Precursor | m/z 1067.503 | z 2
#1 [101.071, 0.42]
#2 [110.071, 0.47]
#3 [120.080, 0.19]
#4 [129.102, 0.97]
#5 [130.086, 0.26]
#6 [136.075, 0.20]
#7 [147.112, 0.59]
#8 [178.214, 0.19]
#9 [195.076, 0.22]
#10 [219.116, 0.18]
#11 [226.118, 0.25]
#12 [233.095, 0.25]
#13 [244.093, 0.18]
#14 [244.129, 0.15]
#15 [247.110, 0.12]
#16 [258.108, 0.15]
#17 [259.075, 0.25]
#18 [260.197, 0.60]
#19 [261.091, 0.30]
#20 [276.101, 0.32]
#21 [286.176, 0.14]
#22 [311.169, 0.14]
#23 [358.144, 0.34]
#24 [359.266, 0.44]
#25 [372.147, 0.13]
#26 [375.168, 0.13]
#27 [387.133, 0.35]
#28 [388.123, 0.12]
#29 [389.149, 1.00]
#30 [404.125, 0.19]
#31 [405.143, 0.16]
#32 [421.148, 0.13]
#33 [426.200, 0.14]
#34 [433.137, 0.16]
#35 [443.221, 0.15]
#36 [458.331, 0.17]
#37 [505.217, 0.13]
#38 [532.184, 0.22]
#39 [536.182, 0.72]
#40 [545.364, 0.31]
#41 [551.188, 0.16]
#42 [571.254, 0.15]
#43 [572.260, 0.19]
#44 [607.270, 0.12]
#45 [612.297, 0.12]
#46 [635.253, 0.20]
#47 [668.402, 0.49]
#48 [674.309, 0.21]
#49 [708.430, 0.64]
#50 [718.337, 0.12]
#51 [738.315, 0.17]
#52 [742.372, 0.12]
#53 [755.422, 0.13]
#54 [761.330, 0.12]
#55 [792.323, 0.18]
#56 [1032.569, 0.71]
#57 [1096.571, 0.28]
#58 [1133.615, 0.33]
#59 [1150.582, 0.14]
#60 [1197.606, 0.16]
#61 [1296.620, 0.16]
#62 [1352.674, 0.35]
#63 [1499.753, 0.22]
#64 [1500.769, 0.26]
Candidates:
* MEQM[+15.9949]VFC[+57.0215]QDQIYSVVLK (55%)
* M[+15.9949]EQMVFC[+57.0215]QDQIYSVVLK (40%)
Positional isomers that this scan does not fully resolve.
Observed mass: 2132.991 Da
Fragment ions (top candidate):
101.071 Q immonium
120.080 F immonium
129.102 y1-18
130.086 y1-17
136.075 Y immonium
147.112 y1
233.095 a2
260.197 y2
261.091 b2
286.176 int. SVV
359.266 y3
375.168 int. QM[+15.9949]V
387.133 int. EQM[+15.9949]-18
389.149 b3
404.125 int. C[+57.0215]QD
405.143 int. EQM[+15.9949]
458.331 y4
532.184 int. C[+57.0215]QDQ
536.182 b4
545.364 y5
551.188 int. FC[+57.0215]QD
571.254 b5-64
635.253 b5
708.430 y6
1352.674 y11
1499.753 y12
1500.769 y12 iso1

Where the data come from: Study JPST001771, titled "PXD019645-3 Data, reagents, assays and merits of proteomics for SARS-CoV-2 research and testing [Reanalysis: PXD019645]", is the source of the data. Conditions of this sample: material: cells. Cleavage enzyme: trypsin. Tandem mass spectra were obtained on Orbitrap Fusion Lumos.